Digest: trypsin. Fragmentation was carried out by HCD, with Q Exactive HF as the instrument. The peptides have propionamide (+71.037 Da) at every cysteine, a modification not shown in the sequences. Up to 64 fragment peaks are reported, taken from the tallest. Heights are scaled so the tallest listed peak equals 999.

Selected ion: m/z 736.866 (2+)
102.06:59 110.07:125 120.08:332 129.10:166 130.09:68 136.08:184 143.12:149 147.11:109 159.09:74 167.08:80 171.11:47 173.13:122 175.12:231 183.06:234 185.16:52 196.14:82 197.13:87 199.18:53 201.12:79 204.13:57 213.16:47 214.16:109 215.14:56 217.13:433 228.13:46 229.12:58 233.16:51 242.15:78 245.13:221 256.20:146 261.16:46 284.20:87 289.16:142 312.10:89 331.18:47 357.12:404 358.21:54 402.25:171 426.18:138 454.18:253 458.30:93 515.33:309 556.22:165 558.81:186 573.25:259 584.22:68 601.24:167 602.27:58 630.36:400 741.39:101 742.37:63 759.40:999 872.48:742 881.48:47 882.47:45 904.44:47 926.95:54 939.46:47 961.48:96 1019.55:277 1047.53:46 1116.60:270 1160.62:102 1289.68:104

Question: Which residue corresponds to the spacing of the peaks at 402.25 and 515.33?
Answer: The interval measures 113.08 and matches leucine or isoleucine (L/I), residue mass 113.08.

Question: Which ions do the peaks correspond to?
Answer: 175.12 [y1 +R], 289.16 [y2 +N], 402.25 [y3 +L], 515.33 [y4 +I], 630.36 [y5 +D], 759.40 [y6 +E], 872.48 [y7 +I], 1019.55 [y8 +F], 1116.60 [y9 +P], 558.81 [y9++], 357.12 [b3 +[Gln->pyro-Glu]-QMN], 454.18 [b4 +P], 601.24 [b5 +F], 741.39 [y6-H2O], 742.37 [y6-NH3], 584.22 [b5-NH3], 573.25 [a5], 201.12 [int DI-CO], 217.13 [int PF-CO], 228.13 [int LN], 229.12 [int DI], 233.16 [int FI-CO], 245.13 [int PF], 261.16 [int FI], 358.21 [int PFI], 102.06 [immonium E], 120.08 [immonium F]

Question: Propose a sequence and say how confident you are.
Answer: [Gln->pyro-Glu]-QMNPFIEDILNR (high)

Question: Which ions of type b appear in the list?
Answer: b3, b4 and b5.

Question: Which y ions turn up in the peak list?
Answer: y1, y2, y3, y4, y5, y6, y7, y8 and y9.

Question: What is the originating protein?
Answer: Exportin-T (XPOT, O43592), residues 558 to 569.

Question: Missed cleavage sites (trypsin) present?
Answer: Missed sites: 0.